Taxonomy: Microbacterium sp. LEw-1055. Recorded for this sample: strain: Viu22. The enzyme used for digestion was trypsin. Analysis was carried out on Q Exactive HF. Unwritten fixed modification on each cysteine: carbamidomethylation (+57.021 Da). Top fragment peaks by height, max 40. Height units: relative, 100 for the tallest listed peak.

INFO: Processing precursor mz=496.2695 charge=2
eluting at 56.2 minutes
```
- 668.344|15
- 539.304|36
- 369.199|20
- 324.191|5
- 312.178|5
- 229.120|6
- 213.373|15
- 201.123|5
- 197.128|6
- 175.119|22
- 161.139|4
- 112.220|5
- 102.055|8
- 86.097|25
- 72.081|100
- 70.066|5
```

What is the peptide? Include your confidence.
  [-17.0265]-QLVEGIGHR: near certain

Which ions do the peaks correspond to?
175.119 y1 | 312.178 y2 | 369.199 y3 | 539.304 y5 | 668.344 y6 | 324.191 b3 | 197.128 a2 | 201.123 int. VE-CO | 229.120 int. VE | 72.081 imm(V) | 86.097 imm(L/I) | 102.055 imm(E)

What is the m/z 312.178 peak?
m/z 312.178 is assigned as y2, that is, the last 2 residues (HR), charge 1+.

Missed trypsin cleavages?
The peptide contains none.

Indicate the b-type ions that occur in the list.
b3.

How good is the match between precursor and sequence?
The calculated m/z equals 496.2696; accordingly, the error equals -0.2 ppm.